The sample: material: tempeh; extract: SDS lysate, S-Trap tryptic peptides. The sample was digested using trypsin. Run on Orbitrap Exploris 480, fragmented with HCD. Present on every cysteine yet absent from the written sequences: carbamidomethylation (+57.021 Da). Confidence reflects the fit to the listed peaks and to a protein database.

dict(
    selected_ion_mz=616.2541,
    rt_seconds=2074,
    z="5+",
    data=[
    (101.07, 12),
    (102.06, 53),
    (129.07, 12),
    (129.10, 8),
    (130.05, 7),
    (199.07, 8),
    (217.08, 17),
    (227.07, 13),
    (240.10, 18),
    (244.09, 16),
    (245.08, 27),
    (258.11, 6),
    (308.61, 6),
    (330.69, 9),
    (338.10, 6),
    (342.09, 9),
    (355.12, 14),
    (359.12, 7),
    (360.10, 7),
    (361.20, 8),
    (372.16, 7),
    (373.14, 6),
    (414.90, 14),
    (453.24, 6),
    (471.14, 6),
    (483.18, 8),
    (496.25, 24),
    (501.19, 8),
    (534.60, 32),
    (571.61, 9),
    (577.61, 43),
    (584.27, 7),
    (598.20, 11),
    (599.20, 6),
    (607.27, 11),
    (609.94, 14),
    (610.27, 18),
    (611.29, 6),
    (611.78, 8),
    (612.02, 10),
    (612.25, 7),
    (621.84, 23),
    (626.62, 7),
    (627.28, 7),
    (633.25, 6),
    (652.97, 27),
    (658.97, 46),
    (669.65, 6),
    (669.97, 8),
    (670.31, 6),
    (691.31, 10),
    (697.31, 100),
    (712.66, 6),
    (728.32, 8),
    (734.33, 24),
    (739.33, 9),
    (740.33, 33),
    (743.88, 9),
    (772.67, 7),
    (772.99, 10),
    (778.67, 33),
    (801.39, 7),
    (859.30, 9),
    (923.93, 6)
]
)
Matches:
  EQDQDQDEDEDEDEDQPRKSREWR (very strong)
PTMs: none | Calculated monoisotopic mass: 3076.2514 Da | Error: -5.6 ppm | Explained intensity: 67% | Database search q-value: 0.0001
Marked peaks: 101.07: imm. Q, 102.06: a1, 217.08: int(DE-28), 227.07: int(DE-18), 240.10: b2-18, 244.09: int(QD), 245.08: int(DE), 258.11: b2, 342.09: int(DED-18), 355.12: b3-18, 359.12: int(DQD), 360.10: int(DED), 361.20: y2, 373.14: b3, 414.90: y9(3+), 453.24: y10(3+), 483.18: b4-18, 496.25: y11(3+), 501.19: b4, 534.60: y12(3+), 577.61: y13(3+), 598.20: b5-18, 599.20: b5-17, 621.84: y9(2+), 658.97: y15(3+), 697.31: y16(3+), 740.33: y17(3+), 743.88: y11(2+), 778.67: y18(3+), 801.39: y12(2+), 859.30: b7